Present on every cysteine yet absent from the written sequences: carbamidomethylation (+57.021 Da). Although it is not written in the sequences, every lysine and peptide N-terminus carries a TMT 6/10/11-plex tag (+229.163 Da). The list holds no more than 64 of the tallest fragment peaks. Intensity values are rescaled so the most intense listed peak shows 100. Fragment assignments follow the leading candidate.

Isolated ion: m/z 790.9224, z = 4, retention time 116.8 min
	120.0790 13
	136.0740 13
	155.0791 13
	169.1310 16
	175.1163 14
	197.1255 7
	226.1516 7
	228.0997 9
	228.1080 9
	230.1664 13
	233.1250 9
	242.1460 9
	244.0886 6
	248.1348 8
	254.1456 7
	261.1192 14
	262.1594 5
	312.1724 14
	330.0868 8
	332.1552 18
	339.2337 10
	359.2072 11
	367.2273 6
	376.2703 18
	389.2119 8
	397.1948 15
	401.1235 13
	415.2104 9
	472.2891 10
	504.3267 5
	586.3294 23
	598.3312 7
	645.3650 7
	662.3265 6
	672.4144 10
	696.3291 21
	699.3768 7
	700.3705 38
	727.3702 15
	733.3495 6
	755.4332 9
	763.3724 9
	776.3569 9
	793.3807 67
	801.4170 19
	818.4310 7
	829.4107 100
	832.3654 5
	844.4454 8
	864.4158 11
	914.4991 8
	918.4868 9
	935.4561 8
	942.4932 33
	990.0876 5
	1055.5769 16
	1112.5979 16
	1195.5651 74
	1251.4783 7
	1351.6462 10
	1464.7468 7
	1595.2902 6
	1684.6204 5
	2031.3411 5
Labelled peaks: y1 +R at 175.1163, y2 +H at 312.1724, y6 at 696.3291, y7 +P at 793.3807, y7(2+) at 397.1948, y8 +A at 864.4158, y9 +A at 935.4561, y11 +PY at 1195.5651, y13 +GV at 1351.6462, y14 +L at 1464.7468, b1 +E at 359.2072, b2 +L at 472.2891, b3 +N at 586.3294, b4 +N at 700.3705, b5 +E at 829.4107, b6 +I at 942.4932, b7 +L at 1055.5769, b8 +G at 1112.5979, y7-17 at 776.3569, a5 at 801.4170, a6 at 914.4991, internal GP at 155.0791, internal PV-28 at 169.1310, internal PV at 197.1255, internal PY-28 at 233.1250, internal IQ at 242.1460, internal NE at 244.0886, internal GPV at 254.1456, internal PY at 261.1192, internal PYA at 332.1552, internal LGPV at 367.2273, internal IQF at 389.2119, F immonium at 120.0790, Y immonium at 136.0740, tag ion at 230.1664
Peptide call: ELNNEILGPVIQFLGVPYAAPPTGEHR - 99%
PTMs: only the fixed ones; Molecular formula: C142[13C]4H227N36[15N]O41; Precursor error: -10.0 ppm; Explained intensity: 75%; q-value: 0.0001; From protein: Neuroligin-1 (Nlgn1, Q99K10); Location: 68-94

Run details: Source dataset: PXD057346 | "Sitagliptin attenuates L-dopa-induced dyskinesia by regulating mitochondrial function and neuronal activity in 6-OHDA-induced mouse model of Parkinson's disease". Origin (species): Mus musculus. The sample: run type: fraction series; material: striatum; mixed conditions: vehicle + L-dopa and sitagliptin + L-dopa; fraction: fraction 01. For digestion, trypsin was used. Spectra were recorded on Orbitrap Exploris 240 using HCD fragmentation.